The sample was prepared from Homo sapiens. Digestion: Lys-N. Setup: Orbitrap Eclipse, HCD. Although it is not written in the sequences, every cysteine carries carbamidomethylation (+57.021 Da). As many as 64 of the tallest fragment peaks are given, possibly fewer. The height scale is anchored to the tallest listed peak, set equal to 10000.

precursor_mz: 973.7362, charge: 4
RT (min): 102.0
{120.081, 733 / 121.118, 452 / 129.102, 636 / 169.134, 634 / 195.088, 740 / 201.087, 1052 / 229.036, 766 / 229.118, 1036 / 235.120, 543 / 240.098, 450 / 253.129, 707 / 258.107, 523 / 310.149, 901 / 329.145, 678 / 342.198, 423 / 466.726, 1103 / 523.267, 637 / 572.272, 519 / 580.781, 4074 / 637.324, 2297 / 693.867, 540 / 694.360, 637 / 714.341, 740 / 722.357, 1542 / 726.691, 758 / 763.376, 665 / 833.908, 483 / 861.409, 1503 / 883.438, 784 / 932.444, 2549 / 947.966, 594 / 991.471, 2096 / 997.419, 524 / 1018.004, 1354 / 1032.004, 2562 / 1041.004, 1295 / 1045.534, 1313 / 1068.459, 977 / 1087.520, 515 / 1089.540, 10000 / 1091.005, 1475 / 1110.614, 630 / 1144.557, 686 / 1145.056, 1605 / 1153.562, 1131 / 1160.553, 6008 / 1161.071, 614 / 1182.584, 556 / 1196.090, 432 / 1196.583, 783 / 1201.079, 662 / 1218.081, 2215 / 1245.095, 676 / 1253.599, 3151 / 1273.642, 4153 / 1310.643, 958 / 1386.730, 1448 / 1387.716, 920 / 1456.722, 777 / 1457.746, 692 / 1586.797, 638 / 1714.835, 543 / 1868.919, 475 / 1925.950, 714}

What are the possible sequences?
#1 KEVNENFAIDLIAEQPVSEVETRVIACDGGGGALGHP (confident)

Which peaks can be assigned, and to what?
y2 (253.129), y3 (310.149), y9 (722.357), y11 (997.419), y12 (1068.459), y17(2+) (833.908), y18(2+) (883.438), y19(2+) (947.966), y20(2+) (991.471), y21(2+) (1041.004), y22(2+) (1089.540), y22(3+) (726.691), y23(2+) (1153.562), y24(2+) (1218.081), y25(2+) (1253.599), b6 (714.341), b7 (861.409), b8 (932.444), b8(2+) (466.726), b9 (1045.534), b9(2+) (523.267), b10 (1160.553), b10(2+) (580.781), b11 (1273.642), b11(2+) (637.324), b12 (1386.730), b12(2+) (693.867), b13 (1457.746), b14 (1586.797), y2-18 (235.120), y21-18(2+) (1032.004), y23-18(2+) (1144.557), y23-17(2+) (1145.056), y25-17(2+) (1245.095), b10-17(2+) (572.272), int GH (195.088), int AE (201.087), int EV (229.118), int EQ-18 (240.098), int EQ (258.107), int AEQ (329.145), F immonium (120.081)

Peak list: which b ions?
b6, b7, b8, b9, b10, b11, b12, b13 and b14.

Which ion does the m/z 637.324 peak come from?
Identity of m/z 637.324: b11(2+) - the first 11 residues (KEVNENFAIDL), charge 2+.

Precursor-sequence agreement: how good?
Theory gives m/z 973.7350; the error is then +1.2 ppm.